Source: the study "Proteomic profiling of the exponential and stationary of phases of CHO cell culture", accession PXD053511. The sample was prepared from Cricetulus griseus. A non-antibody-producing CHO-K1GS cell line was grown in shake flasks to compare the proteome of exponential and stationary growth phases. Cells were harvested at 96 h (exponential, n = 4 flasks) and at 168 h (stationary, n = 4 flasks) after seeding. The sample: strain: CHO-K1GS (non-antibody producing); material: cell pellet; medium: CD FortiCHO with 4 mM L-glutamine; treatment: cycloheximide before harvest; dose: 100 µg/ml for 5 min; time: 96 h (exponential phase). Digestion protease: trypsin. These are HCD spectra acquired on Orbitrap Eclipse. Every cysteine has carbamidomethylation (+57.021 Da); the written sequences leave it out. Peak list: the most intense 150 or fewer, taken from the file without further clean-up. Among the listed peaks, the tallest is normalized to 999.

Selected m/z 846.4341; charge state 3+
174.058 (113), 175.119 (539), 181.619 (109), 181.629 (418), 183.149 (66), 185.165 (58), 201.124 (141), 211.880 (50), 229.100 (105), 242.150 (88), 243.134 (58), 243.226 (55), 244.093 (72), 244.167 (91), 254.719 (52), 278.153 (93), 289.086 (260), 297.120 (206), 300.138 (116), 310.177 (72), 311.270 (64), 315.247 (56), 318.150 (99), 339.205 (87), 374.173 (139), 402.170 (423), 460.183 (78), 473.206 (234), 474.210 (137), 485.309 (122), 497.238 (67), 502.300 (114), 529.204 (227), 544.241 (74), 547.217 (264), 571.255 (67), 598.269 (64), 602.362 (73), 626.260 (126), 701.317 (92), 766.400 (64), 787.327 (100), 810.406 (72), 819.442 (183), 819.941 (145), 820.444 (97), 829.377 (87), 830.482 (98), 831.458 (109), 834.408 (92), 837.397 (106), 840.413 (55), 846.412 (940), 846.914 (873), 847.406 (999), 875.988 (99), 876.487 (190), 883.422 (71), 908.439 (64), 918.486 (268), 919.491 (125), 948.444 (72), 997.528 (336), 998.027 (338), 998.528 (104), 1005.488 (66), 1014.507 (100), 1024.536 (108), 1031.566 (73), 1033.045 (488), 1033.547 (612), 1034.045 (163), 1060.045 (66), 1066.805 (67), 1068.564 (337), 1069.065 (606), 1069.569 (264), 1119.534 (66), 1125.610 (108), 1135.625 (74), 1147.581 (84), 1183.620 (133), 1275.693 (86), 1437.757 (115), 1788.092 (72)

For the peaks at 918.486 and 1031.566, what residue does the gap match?
The observed gap, 113.080, agrees with the residue mass of leucine or isoleucine (L/I), 113.084.

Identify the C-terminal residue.
Arginine, written R.

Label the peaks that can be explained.
175.119 (y1 +R) | 502.300 (y4 +DLV) | 831.458 (y7 +ETV) | 918.486 (y8 +S) | 1031.566 (y9 +L) | 1437.757 (y12 +YDK) | 819.442 (y14^2 +SI) | 875.988 (y15^2 +I) | 997.528 (y17^2 +NE) | 1033.045 (y18^2 +A) | 1068.564 (y19^2 +A) | 174.058 (b1 +[Acetyl]-M) | 289.086 (b2 +D) | 402.170 (b3 +L) | 473.206 (b4 +A) | 544.241 (b5 +A) | 787.327 (b7 +NE) | 810.406 (b14^2) | 1024.536 (y18-NH3^2) | 1060.045 (y19-NH3^2) | 374.173 (a3) | 201.124 (int IS) | 243.134 (int EI) | 244.093 (int NE) | 474.210 (b4 M+1) | 819.941 (y14^2 M+1) | 820.444 (y14^2 M+2) | 876.487 (y15^2 M+1) | 919.491 (y8 M+1) | 998.027 (y17^2 M+1) | 998.528 (y17^2 M+2) | 1033.547 (y18^2 M+1) | 1034.045 (y18^2 M+2) | 1069.065 (y19^2 M+1) | 1069.569 (y19^2 M+2)

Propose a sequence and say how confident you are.
[Acetyl]-MDLAANEISIYDKLSETVDLVR, firm